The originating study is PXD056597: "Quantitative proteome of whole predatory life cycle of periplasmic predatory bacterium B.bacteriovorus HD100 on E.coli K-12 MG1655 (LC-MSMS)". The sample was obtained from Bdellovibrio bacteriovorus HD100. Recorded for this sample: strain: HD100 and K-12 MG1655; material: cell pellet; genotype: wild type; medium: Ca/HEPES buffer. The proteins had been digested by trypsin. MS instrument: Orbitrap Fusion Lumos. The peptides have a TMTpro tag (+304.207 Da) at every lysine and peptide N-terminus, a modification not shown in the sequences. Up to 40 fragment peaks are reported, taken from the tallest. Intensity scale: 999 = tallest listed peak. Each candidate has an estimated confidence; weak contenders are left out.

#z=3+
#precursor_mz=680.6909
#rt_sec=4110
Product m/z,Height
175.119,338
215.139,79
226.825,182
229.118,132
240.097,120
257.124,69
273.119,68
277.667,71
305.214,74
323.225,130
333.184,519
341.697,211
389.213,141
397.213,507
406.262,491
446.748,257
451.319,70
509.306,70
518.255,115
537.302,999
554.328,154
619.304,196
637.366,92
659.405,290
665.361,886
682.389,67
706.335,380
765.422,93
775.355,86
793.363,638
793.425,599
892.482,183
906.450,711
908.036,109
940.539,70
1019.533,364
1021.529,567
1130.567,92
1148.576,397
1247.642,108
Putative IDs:
1) TMQQVEILSSTEVDR (prob. 99%)
Elemental formula: C79[13C]7H147N21[15N]2O31S; Bond coverage: 13 of 14; Neutral mass: 2039.051 Da; Residues whose order the peaks leave open: V13-D14
Peak labels: {"175.119": "y1", "389.213": "y3", "518.255": "y4", "619.304": "y5", "706.335": "y6", "793.363": "y7", "906.450": "y8", "1019.533": "y9", "1148.576": "y10", "1247.642": "y11", "406.262": "b1", "537.302": "b2", "665.361": "b3", "793.425": "b4", "892.482": "b5", "1021.529": "b6", "273.119": "y2-NH3", "775.355": "y7-H2O", "1130.567": "y10-H2O", "509.306": "a2", "637.366": "a3", "765.422": "a4", "229.118": "VE internal", "257.124": "QQ internal", "305.214": "whole tag"}